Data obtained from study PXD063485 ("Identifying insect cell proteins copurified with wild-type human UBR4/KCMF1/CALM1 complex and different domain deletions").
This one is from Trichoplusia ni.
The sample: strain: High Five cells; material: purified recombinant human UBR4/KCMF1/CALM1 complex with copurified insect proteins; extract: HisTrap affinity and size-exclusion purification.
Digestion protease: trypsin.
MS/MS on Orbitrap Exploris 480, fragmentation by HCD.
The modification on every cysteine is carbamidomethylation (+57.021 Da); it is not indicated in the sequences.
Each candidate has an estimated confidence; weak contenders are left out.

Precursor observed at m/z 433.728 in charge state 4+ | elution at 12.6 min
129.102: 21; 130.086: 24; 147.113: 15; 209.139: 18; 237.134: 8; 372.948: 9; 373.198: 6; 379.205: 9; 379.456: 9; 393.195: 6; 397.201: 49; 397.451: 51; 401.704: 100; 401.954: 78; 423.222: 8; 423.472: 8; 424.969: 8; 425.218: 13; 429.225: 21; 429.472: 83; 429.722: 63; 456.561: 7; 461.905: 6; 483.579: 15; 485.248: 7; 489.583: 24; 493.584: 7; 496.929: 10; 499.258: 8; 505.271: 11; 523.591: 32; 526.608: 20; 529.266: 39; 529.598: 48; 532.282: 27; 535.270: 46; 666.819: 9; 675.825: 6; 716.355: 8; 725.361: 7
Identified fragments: 147.113: y(1); 499.258: y(11)+++; 532.282: y(12)+++; 237.134: b(2); 129.102: y(1)-H2O; 130.086: y(1)-NH3; 209.139: a(2); 429.225: prec-H2O++++; 429.472: prec-NH3++++; 429.722: prec-NH3++++ isotope
Putative IDs:
  HVNHRREQRWADK [90%]
Chemical formula: C73H114N30O20 | Monoisotopic mass: 1730.8826 Da | Bond coverage: 3 of 12 | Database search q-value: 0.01 | Species: Trichoplusia ni | Measured neutral mass: 1730.883 Da | Stretches of unproven order: N3-D12